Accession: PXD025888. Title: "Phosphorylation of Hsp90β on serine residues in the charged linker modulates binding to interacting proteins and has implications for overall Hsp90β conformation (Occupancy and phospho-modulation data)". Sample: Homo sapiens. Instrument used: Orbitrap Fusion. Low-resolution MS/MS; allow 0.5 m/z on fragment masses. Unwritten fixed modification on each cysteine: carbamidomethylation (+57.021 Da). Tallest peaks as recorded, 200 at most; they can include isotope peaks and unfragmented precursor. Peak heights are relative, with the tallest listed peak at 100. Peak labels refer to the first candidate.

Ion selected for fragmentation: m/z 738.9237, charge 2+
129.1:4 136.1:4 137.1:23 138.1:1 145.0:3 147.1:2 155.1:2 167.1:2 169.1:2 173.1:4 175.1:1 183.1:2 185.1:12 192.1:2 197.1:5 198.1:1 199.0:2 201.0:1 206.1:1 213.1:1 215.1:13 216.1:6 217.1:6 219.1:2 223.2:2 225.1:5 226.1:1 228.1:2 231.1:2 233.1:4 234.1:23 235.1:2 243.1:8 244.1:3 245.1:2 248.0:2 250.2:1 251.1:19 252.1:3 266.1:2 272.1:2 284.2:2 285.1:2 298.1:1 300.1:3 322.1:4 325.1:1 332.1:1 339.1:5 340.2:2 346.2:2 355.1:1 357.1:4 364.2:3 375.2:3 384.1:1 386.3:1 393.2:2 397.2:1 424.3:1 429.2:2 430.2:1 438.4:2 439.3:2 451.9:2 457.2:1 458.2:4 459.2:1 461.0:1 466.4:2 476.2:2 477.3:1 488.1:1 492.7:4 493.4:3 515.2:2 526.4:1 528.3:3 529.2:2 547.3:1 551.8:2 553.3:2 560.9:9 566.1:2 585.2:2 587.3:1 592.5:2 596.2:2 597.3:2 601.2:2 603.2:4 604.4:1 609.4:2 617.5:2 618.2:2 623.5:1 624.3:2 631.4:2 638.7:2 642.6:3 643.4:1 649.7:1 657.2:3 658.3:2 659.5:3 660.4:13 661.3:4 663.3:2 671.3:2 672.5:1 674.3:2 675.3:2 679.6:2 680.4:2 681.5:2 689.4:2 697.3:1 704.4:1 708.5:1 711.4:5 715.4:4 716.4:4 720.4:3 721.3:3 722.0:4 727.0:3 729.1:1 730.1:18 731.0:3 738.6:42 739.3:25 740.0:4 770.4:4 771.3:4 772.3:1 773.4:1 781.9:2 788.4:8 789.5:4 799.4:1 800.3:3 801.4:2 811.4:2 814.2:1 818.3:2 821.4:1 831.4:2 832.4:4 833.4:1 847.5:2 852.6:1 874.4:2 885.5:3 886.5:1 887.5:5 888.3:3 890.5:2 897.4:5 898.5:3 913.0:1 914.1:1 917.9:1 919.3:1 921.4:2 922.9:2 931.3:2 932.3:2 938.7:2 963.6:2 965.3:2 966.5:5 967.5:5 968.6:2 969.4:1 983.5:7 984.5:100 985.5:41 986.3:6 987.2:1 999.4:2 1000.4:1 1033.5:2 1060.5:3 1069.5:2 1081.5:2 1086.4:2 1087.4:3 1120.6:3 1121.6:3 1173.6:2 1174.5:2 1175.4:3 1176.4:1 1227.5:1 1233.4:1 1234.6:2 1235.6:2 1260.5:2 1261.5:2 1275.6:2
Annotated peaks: 185.1 y1 +R(+10.01), 322.1 y2 +H, 603.2 y5 +PLA, 660.4 y6 +G, 788.4 y7 +Q, 887.5 y8 +V, 984.5 y9 +P, 1120.6 y10 +K(+8.01), 560.9 y10^2, 1234.6 y11 +N, 243.1 b2 +EL, 357.1 b3 +N, 689.4 b6 +K(+8.01)PV, 375.2 y3-H2O, 770.4 y7-H2O, 225.1 b2-H2O, 339.1 b3-H2O, 476.2 b4-NH3, 800.3 b7-NH3, 215.1 a2, 730.1 precursor-H2O^2, 604.4 y5 isotope, 888.3 y8 isotope, 985.5 y9 isotope, 1235.6 y11 isotope
Match: ELNK(+8.01)PVQGPLAHR(+10.01) (0.99)
Modifications: a heavy SILAC label on K4 and a heavy SILAC label on R13
Elemental formula: C52[13C]12H107N15[15N]6O18
Monoisotopic mass: 1475.8328 Da
Bonds covered: 9 of 12
Protein match: von Willebrand factor A domain-containing protein 5A (VWA5A, O00534)
Location: 594-606
Order taken from the database: E1-L2, P9-A11